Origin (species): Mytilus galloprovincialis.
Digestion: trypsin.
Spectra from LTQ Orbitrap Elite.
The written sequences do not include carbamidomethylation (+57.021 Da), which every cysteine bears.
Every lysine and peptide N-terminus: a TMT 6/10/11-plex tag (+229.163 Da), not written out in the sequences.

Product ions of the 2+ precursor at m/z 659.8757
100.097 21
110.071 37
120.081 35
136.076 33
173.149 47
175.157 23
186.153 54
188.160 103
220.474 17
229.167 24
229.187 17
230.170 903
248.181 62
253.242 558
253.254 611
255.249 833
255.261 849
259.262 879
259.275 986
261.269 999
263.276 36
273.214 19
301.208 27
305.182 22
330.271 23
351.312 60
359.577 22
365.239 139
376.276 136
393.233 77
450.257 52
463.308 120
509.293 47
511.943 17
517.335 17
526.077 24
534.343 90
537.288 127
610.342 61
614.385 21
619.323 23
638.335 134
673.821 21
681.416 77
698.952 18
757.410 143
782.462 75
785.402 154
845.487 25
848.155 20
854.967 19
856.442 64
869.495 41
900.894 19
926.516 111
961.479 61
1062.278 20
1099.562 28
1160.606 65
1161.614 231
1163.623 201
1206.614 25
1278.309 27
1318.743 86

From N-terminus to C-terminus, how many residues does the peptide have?
8 residues in total.

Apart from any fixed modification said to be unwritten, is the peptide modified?
No modifications to list.

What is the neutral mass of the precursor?
Applying (m/z − 1.00728) × 2 yields 1317.737 Da.

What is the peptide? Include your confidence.
#1 YGSTFASK (very strong)

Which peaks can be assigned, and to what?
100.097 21 n/a
110.071 37 n/a
120.081 35 imm(F)
136.076 33 imm(Y)
173.149 47 n/a
175.157 23 n/a
186.153 54 n/a
188.160 103 n/a
220.474 17 n/a
229.167 24 n/a
229.187 17 n/a
230.170 903 whole tag
248.181 62 n/a
253.242 558 n/a
253.254 611 n/a
255.249 833 n/a
255.261 849 n/a
259.262 879 n/a
259.275 986 n/a
261.269 999 n/a
263.276 36 n/a
273.214 19 n/a
301.208 27 n/a
305.182 22 n/a
330.271 23 n/a
351.312 60 n/a
359.577 22 n/a
365.239 139 a1
376.276 136 y1
393.233 77 b1
450.257 52 b2
463.308 120 y2
509.293 47 a3
511.943 17 n/a
517.335 17 n/a
526.077 24 n/a
534.343 90 y3
537.288 127 b3
610.342 61 a4
614.385 21 n/a
619.323 23 n/a
638.335 134 b4
673.821 21 n/a
681.416 77 y4
698.952 18 n/a
757.410 143 a5
782.462 75 y5
785.402 154 b5
845.487 25 n/a
848.155 20 n/a
854.967 19 n/a
856.442 64 b6
869.495 41 y6
900.894 19 n/a
926.516 111 y7
961.479 61 n/a
1062.278 20 n/a
1099.562 28 n/a
1160.606 65 n/a
1161.614 231 n/a
1163.623 201 n/a
1206.614 25 n/a
1278.309 27 n/a
1318.743 86 p

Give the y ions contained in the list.
y1, y2, y3, y4, y5, y6 and y7.